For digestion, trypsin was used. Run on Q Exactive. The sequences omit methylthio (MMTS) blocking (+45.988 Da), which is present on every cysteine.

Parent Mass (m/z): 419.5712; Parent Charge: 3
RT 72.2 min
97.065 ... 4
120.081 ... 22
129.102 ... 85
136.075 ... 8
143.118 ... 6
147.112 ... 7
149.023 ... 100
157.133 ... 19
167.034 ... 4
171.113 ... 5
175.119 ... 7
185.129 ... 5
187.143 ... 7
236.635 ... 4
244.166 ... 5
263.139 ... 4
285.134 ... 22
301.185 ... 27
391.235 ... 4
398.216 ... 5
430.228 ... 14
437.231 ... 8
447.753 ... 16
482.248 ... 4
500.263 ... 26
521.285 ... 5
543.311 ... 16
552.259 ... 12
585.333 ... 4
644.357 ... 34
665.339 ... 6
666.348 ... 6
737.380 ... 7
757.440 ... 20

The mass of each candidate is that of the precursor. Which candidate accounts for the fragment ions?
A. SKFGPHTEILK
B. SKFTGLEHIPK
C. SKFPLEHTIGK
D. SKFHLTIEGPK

The answer is D. The b and y ion matches total 5 for A, 5 for B, 4 for C and 11 for D.

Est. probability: 0.99
Annotation: {"120.081": "imm F", "129.102": "y1-H2O", "147.112": "y1", "244.166": "y2", "301.185": "y3", "398.216": "internal FHL", "430.228": "y4", "447.753": "y8++", "482.248": "b4-H2O", "500.263": "b4", "521.285": "y9++", "543.311": "y5", "585.333": "y10++", "644.357": "y6", "757.440": "y7"}